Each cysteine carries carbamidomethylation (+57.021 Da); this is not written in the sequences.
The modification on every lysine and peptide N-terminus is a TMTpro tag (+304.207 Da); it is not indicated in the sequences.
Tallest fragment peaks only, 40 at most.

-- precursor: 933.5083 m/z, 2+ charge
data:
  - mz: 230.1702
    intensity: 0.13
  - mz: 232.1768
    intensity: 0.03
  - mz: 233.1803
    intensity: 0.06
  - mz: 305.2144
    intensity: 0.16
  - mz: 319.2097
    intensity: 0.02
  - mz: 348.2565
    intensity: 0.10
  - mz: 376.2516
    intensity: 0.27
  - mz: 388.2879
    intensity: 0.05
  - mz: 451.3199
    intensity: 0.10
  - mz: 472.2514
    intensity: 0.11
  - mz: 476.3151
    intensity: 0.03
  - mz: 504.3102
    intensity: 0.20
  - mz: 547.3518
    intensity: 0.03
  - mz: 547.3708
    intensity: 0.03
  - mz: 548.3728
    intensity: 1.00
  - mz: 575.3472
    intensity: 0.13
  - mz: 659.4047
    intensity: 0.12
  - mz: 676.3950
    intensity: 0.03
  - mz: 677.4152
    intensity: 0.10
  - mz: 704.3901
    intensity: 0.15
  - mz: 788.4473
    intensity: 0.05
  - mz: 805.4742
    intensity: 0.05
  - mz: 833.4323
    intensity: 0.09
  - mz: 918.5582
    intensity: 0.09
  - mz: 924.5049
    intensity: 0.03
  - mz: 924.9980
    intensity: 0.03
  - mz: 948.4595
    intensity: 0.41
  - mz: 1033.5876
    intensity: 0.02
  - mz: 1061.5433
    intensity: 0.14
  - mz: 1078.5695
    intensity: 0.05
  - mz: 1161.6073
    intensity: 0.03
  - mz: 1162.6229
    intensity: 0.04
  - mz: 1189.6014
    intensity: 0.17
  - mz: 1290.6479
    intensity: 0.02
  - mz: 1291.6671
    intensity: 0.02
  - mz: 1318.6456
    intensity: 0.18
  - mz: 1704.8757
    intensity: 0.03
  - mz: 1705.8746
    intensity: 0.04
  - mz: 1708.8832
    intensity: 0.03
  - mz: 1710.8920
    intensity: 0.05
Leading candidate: AQAEEDLQEPK (prob. 0.99)
Elemental formula: C68[13C]14H134N16[15N]4O28
Share of listed intensity explained: 86%
Backbone bonds with an ion: 10 of 10
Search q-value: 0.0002
Protein: A-kinase anchor protein 12 (Akap12, Q5QD51)
Protein positions: 1671-1681
Protein's organism: Rattus norvegicus
Order taken from the database: none
Matched peaks:
| m/z | ion |
|---|---|
| 451.3199 | y1 |
| 548.3728 | y2 |
| 677.4152 | y3 |
| 805.4742 | y4 |
| 918.5582 | y5 |
| 1033.5876 | y6 |
| 1162.6229 | y7 |
| 1291.6671 | y8 |
| 376.2516 | b1 |
| 504.3102 | b2 |
| 575.3472 | b3 |
| 704.3901 | b4 |
| 833.4323 | b5 |
| 948.4595 | b6 |
| 1061.5433 | b7 |
| 1189.6014 | b8 |
| 1318.6456 | b9 |
| 659.4047 | y3-H2O |
| 788.4473 | y4-NH3 |
| 348.2565 | a1 |
| 476.3151 | a2 |
| 547.3518 | a3 |
| 676.3950 | a4 |
| 1161.6073 | a8 |
| 1290.6479 | a9 |
| 924.5049 | parent-H2O^2 |
| 924.9980 | parent-NH3^2 |
| 305.2144 | whole tag |

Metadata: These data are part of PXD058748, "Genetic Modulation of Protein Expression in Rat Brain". Species of origin: Rattus norvegicus. Experimental condition: material: whole brain. The peptides come from proteins digested with trypsin. Note that the data were acquired on Orbitrap Fusion with HCD fragmentation.